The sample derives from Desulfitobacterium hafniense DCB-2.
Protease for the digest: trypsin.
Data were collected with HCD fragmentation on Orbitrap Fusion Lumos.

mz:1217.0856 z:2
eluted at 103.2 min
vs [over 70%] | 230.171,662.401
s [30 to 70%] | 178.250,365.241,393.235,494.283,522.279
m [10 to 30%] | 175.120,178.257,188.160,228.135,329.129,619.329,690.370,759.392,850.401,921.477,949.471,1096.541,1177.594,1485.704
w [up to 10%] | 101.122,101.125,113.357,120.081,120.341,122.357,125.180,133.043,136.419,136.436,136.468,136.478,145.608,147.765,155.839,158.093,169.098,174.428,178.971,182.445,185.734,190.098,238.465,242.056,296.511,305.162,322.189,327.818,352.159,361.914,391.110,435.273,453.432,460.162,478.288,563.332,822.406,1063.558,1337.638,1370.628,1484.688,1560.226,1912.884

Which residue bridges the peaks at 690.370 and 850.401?
The gap equals 160.031 and corresponds to cysteine (C) with carbamidomethylation, which has a residue mass of 160.031.

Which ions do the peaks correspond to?
y1 +R at 175.120 | y2 +F at 322.189 | y3 +I at 435.273 | y4 +Q at 563.332 | y5 +V at 662.401 | y9 at 1063.558 | y10 +N at 1177.594 | y11 +C[+57.0215] at 1337.638 | y12 +F at 1484.688 | b1 +[+229.1629]-Y at 393.235 | b2 +E at 522.279 | b3 +P at 619.329 | b4 +A at 690.370 | b5 +C[+57.0215] at 850.401 | b6 +V at 949.471 | b7 +F at 1096.541 | y1-17 at 158.093 | y2-17 at 305.162 | a1 at 365.241 | a2 at 494.283 | a5 at 822.406 | a6 at 921.477 | internal PA at 169.098 | internal VQ at 228.135 | internal PAC[+57.0215] at 329.129 | internal C[+57.0215]NNA at 460.162 | immonium F at 120.081 | immonium C(cam) at 133.043 | cleaved tag at 230.171 | y12 isotope at 1485.704

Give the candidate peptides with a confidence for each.
[+229.1629]-YEPAC[+57.0215]VFC[+57.0215]NNATDVQIFR (0.99)

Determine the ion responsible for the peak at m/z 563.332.
The peak at m/z 563.332 belongs to y4, i.e. the last 4 residues (QIFR), charge 1+.

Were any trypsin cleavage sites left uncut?
No missed sites.

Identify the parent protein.
Transcriptional regulator, AbrB family (Dhaf_0065, B8FY29), residues 48 to 65.

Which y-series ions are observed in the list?
y1, y2, y3, y4, y5, y9, y10, y11 and y12.